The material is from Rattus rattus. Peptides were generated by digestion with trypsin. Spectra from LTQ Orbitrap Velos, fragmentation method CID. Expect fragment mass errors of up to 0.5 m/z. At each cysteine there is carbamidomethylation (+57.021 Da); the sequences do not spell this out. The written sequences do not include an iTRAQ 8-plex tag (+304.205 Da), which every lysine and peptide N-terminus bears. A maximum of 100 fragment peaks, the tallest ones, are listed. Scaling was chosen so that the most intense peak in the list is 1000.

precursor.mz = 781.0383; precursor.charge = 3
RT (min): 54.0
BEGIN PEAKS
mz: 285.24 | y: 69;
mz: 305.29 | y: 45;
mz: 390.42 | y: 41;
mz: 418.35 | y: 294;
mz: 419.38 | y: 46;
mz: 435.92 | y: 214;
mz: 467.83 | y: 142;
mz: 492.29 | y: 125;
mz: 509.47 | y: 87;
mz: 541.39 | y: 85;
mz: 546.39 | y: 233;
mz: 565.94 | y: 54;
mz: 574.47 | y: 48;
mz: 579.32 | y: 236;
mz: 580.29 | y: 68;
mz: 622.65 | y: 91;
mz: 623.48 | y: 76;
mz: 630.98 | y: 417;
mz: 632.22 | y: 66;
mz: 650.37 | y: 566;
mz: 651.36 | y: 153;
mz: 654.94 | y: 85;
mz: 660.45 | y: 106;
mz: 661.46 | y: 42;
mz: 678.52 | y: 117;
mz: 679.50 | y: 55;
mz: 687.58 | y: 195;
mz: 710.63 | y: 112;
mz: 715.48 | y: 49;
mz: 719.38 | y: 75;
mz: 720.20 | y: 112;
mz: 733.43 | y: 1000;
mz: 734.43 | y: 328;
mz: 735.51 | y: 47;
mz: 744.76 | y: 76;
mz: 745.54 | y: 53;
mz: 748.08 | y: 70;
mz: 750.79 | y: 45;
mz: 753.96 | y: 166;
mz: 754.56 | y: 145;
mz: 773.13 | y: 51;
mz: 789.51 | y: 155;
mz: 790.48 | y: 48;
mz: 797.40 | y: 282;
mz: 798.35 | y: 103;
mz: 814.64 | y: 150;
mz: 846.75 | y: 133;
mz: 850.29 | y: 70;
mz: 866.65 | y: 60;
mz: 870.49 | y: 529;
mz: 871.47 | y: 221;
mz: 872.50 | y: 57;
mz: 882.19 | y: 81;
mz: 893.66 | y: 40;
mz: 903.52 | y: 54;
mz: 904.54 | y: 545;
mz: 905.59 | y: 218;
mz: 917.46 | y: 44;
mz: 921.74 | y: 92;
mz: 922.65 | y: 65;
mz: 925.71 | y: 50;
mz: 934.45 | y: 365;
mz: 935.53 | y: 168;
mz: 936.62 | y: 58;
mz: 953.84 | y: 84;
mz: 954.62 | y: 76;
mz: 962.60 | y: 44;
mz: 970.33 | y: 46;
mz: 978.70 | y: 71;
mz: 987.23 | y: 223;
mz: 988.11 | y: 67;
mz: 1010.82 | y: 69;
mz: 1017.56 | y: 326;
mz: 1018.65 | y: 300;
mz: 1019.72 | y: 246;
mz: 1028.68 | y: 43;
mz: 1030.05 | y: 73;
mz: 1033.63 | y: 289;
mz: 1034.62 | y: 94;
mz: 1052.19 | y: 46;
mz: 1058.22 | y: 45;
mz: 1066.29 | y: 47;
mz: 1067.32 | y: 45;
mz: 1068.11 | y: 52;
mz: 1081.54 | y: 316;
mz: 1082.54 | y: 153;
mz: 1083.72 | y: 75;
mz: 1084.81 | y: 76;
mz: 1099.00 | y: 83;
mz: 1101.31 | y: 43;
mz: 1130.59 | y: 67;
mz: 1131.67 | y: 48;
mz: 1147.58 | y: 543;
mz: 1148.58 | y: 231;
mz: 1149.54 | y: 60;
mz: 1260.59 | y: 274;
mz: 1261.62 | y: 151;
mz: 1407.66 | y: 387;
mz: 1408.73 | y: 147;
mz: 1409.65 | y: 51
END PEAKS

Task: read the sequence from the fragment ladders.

For precursor m/z 781.0383 and charge 3+: neutral mass 2340.093 Da.

y ladder as read from the C-terminus, with water plus a proton (19.018) as the base:
y? 492.29: +473.27 = a gap (residues unknown)
y? 579.32: +87.03 = S
y? 650.37: +71.05 = A
y? 797.40: +147.03 = maybe F, or M(+15.99)
y? 934.45: +137.05 = H
y? 1081.54: +147.09 = F
Remainder from the last y ion to MH+: 1259.56 = a gap (residues unknown)

Reading from the N-terminal end, the b series starts at a proton (1.007):
b1 418.35: +417.34 = L/I with the terminal +304.21
b2 546.39: +128.04 = Q
b3 660.45: +114.06 = N
b4 789.51: +129.06 = E
b5 904.54: +115.03 = D
b6 1033.63: +129.09 = E
b7 1147.58: +113.95 = N
b8 1260.59: +113.01 = L/I
b9 1407.66: +147.07 = F

From these steps alone: LQNEDENLFH<147.03>AS<473.27>. L stands for leucine or isoleucine, which have the same mass.

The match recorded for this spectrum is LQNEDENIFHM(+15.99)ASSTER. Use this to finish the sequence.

147.03 = M(+15.99) (calculated 147.035)
473.27 = STER (calculated 473.223)
Whole peptide: calculated 2340.096 Da, measured 2340.093.

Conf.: very strong
Ion assignments: y(6) (650.37); b(5) (904.54); b(7) (1147.58); b(8)++ (630.98); b(9) (1407.66); y(8) (934.45); y(9) (1081.54); b(1) (418.35); b(6) (1033.63); y(7) (797.40); b(8) (1260.59); y(5) (579.32); b(2) (546.39); b(7) isotope (1148.58); b(5) isotope (905.59); y(8) isotope (935.53); b(4) (789.51); y(6) isotope (651.36); y(9) isotope (1082.54); b(8) isotope (1261.62); b(9) isotope (1408.73); y(8)++ (467.83); b(11)++ (846.75); y(4) (492.29); b(3) (660.45); y(7) isotope (798.35); b(6) isotope (1034.62); y(9)++ (541.39); y(11)++ (654.94); b(12)++ (882.19); y(12)++ (719.38); y(5) isotope (580.29); b(7)-NH3 (1130.59); b(10)++ (773.13); b(13)++ (925.71); b(4) isotope (790.48); b(7)-NH3 isotope (1131.67); b(1) isotope (419.38); y(16)++ (962.60); b(3) isotope (661.46); a(1) (390.42)